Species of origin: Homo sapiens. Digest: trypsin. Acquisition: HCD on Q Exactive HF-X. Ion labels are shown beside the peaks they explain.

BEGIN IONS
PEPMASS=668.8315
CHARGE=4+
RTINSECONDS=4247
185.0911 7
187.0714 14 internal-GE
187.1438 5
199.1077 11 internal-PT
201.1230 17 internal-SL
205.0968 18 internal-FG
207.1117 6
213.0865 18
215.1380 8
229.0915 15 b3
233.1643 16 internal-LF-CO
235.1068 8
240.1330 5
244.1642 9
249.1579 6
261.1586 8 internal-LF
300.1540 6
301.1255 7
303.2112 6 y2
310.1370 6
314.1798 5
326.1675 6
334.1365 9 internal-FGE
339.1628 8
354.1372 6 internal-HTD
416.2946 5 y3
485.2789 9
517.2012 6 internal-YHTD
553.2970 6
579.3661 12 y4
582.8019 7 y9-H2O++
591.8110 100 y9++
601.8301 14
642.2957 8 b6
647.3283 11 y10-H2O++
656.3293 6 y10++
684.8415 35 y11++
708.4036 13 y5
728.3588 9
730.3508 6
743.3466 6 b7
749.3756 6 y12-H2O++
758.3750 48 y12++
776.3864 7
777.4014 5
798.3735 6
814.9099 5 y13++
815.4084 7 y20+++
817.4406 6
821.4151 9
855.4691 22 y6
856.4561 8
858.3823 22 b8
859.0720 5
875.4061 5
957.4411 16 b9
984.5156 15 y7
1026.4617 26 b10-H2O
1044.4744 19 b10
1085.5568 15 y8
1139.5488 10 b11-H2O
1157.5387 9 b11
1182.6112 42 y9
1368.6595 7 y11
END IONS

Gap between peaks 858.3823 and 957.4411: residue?
A gap of 99.0588 fits valine (V), residue mass 99.0684.

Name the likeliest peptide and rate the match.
{"GGNLYHTDVSLFGEPTEFEYLRK": "99%"}

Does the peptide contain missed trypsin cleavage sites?
Count: 1. Location: after R22.